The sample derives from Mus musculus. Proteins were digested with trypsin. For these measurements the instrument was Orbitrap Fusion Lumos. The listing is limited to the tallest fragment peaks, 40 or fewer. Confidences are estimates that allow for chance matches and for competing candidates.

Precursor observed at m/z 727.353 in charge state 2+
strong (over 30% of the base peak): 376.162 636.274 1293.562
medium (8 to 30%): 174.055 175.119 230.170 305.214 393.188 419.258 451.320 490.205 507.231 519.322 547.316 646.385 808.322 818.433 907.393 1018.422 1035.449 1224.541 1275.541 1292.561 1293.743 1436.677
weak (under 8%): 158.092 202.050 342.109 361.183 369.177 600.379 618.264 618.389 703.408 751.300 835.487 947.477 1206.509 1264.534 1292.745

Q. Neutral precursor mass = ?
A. 1452.691 Da, which is the difference m/z − 1.00728 multiplied by 2.

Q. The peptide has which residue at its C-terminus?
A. Arginine, i.e. R.

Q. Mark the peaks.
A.
636.274 → y4
376.162 → y2-NH3
547.316 → b2
818.433 → b5
507.231 → y3
419.258 → b1
175.119 → y1
646.385 → b3
808.322 → y6
305.214 → tag ion
907.393 → y7
490.205 → y3-NH3
1035.449 → y8
519.322 → a2
393.188 → y2
1018.422 → y8-NH3
618.389 → a3
947.477 → b6
703.408 → b4
618.264 → y4-H2O
751.300 → y5
158.092 → y1-NH3

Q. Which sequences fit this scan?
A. (tmtpro)-NQVGDENW(diox)R
Reliability: fairly confident